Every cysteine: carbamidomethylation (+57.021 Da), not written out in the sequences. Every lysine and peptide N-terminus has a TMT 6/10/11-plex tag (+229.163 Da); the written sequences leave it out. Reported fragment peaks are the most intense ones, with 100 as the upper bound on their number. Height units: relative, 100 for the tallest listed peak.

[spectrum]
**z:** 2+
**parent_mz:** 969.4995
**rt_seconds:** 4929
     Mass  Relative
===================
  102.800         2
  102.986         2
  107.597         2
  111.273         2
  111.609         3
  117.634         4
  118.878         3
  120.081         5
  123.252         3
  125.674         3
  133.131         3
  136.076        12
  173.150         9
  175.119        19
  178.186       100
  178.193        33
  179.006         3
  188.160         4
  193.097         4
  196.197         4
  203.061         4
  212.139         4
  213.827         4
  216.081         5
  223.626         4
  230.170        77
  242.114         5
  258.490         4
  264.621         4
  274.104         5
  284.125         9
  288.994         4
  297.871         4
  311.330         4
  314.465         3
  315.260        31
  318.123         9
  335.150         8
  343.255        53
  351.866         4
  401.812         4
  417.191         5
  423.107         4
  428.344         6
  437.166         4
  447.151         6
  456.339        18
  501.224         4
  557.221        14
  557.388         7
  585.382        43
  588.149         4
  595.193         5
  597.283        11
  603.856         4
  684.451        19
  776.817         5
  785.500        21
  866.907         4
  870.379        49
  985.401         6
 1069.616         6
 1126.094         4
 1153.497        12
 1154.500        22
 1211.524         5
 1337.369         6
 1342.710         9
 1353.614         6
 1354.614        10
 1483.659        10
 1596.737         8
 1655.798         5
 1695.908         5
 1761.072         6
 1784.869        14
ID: LLQ[Deamidated]VTPADSGEYVCR - 99%
PTMs: deamidation on Q3; Elemental formula: C81[13C]4H137N20[15N]O28S; Theoretical neutral mass: 1936.9767 Da; Precursor error: +4.0 ppm; Bonds covered: 10 of 14; From protein: Basement membrane-specific heparan sulfate proteoglycan core protein (HSPG2, P98160); Residues: 2490-2504; Organism: Homo sapiens; Neutral mass: 1936.984 Da; Stretches of unproven order: P6-A7, S9-E11, Y12-V13
Fragment matches:
  136.08 Y immonium
  175.12 y1
  230.17 whole tag
  274.10 internal ADS
  284.13 internal PAD
  315.26 a1
  318.12 y2-17
  335.15 y2
  343.26 b1
  417.19 y3-17
  428.34 a2
  437.17 internal SGEY
  456.34 b2
  557.22 internal PADSGE
  557.39 a3
  585.38 b3
  597.28 y4
  684.45 b4
  785.50 b5
  870.38 y7
  985.40 y8
  1153.50 y10
  1353.61 y12

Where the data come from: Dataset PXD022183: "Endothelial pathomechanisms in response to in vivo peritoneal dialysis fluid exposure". In terms of species, the sample is from Homo sapiens. Digestion was done with trypsin. Fragment spectra were generated by HCD and measured on Q Exactive.